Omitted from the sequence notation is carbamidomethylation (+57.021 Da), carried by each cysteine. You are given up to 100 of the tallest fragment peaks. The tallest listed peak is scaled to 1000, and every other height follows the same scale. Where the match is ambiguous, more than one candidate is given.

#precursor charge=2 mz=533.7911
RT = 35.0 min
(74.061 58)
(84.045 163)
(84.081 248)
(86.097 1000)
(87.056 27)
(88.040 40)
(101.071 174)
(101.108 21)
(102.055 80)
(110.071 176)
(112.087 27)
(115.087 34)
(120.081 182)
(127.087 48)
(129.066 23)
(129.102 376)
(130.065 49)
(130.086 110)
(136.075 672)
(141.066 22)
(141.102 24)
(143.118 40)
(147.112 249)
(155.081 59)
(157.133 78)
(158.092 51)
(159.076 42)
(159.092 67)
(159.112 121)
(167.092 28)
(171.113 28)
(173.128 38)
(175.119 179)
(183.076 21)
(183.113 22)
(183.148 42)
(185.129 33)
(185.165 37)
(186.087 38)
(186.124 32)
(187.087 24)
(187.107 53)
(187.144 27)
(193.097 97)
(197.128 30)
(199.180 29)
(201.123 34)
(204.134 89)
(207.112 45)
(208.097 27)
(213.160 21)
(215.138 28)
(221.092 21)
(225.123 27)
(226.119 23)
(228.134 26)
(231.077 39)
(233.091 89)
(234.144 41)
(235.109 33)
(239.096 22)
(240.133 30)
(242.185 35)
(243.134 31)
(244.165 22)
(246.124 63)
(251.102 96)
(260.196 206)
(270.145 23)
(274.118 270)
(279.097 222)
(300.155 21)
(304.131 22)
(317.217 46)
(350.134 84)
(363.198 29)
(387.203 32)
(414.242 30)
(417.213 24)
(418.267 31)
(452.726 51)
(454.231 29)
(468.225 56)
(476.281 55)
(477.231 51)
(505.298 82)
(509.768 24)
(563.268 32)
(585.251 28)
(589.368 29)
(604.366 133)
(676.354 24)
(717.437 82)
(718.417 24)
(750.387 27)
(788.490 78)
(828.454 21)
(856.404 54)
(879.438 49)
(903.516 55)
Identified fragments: imm. L/I = 86.097, imm. Y = 136.075, y(1)-H2O = 129.102, y(1) = 147.112, imm. K-NH3 = 84.081, b(2) = 279.097, y(2) = 260.196, y(6) = 604.366, y(1)-NH3 = 130.086, a(2) = 251.102, b(3) = 350.134, y(5) = 505.298, y(8) = 788.490, imm. T = 74.061, y(9) = 903.516, y(3) = 317.217, imm. D = 88.040, y(2)-H2O = 242.185, y(4) = 418.267, imm. K = 101.108, int(DAI) = 300.155
Best hit: YDAIVSTGIK (99%)
Formula: C48H79N11O16 | Mass error: -2.8 ppm | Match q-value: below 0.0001 | Organism: Phaeodactylum tricornutum

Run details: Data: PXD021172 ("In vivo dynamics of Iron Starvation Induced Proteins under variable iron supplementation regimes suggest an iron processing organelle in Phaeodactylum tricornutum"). The sample was taken from Phaeodactylum tricornutum. The protease here was trypsin. Instrument: Q Exactive Plus.